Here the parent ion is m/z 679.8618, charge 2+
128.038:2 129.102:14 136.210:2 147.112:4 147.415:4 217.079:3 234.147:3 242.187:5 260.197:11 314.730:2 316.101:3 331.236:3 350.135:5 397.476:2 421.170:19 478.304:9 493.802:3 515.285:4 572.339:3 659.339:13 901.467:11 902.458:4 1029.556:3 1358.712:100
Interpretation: SEIKLEPTDAQK
Probability correct: 0.90
Other contenders: none close
Mods: none
Formula: C58H99N15O22
Error: +0.1 ppm
Matched intensity: 65%
Neutral mass: 1357.709 Da
Residues whose order the peaks leave open: S1-E2, L5-E6, P7-Q11
Ion assignments:
129.102 → y(1)-H2O
147.112 → y(1)
217.079 → b(2)
515.285 → y(9)++
659.339 → y(6)
901.467 → y(8)
1029.556 → y(9)
1358.712 → parent

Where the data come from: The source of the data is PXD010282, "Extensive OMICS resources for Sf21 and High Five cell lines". Species listed for the study: Spodoptera frugiperda and Trichoplusia ni. Sample details: strain: High Five; material: cells; extract: tryptic peptides, high pH reversed-phase prefractionated; method: MaxQuant Andromeda peak list, HCD FTMS. The protease here was trypsin. Note that fragments of known charge are reported as if singly charged.